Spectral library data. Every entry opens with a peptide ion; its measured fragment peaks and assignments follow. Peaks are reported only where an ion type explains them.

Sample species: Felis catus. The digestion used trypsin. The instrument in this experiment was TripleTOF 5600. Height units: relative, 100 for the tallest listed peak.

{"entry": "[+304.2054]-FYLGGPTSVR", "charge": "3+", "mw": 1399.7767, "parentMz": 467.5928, "mz": [136.076, 158.095, 175.118, 305.211, 361.216, 424.284, 452.277, 462.266, 559.325, 587.357, 615.337, 655.344, 673.367], "I": [68, 11, 41, 46, 11, 20, 100, 17, 11, 13, 29, 8, 33], "ann": ["imm(Y)", "y1-NH3", "y1", "tag ion", "y3", "a1", "b1", "y4", "y5", "a2", "b2", "y7-H2O", "y7"]}
Match confidence: probable

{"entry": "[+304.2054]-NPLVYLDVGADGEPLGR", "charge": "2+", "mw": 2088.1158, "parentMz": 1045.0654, "mz": [175.119, 211.143, 419.250, 425.245, 442.273, 473.274, 516.303, 601.399, 628.347, 629.391, 728.461, 871.437, 873.510, 891.528, 970.495, 1036.074, 1036.545, 1119.624, 1198.618, 1218.703, 1361.669, 1460.752], "I": [6, 8, 100, 14, 12, 5, 15, 6, 55, 21, 18, 6, 26, 9, 19, 8, 8, 11, 15, 7, 28, 9], "ann": ["y1", "int. PL", "b1", "y4-NH3", "y4", "int. PLVY", "b2", "a3", "y6", "b3", "b4", "y9", "b5-H2O", "b5", "y10", "p-H2O^2", "p-NH3^2", "b7", "y12", "b8", "y13", "y14"]}
Match confidence: secure